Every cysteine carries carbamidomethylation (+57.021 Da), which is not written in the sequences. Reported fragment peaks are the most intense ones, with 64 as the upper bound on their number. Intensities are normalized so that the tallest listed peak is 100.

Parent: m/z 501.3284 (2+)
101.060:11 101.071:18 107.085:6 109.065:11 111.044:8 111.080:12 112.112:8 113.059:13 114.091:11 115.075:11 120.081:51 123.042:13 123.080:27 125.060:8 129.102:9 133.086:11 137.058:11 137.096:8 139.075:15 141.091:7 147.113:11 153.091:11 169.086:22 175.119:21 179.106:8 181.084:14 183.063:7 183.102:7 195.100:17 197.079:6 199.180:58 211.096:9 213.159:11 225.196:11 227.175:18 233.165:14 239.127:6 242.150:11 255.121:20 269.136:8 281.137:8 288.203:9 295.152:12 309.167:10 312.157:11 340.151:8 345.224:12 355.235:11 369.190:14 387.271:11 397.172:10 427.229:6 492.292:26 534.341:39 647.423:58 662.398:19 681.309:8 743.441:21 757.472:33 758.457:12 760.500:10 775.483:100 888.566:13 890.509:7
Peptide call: LLQLFVLR - high
PTMs: none
Monoisotopic mass: 1000.6433 Da
Precursor mass error: -1.1 ppm
Annotated peaks: 175.119 y1; 288.203 y2; 387.271 y3; 534.341 y4; 647.423 y5; 775.483 y6; 888.566 y7; 227.175 b2; 355.235 b3; 758.457 y6-17; 199.180 a2; 101.071 Q immonium; 120.081 F immonium

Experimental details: The sample originates from Nicotiana benthamiana. Experimental condition: material: leaf nuclear fractions and isolated Cajal bodies; extract: fluorescence-activated sorted nuclei and particles, crosslink reversed; method: label-free, Orbitrap Exploris 480, top20 HCD; pooled peak list. Peptides were produced with trypsin as the protease. The peak lists were processed by MaxQuant, which moves fragments of known charge to their 1+ m/z.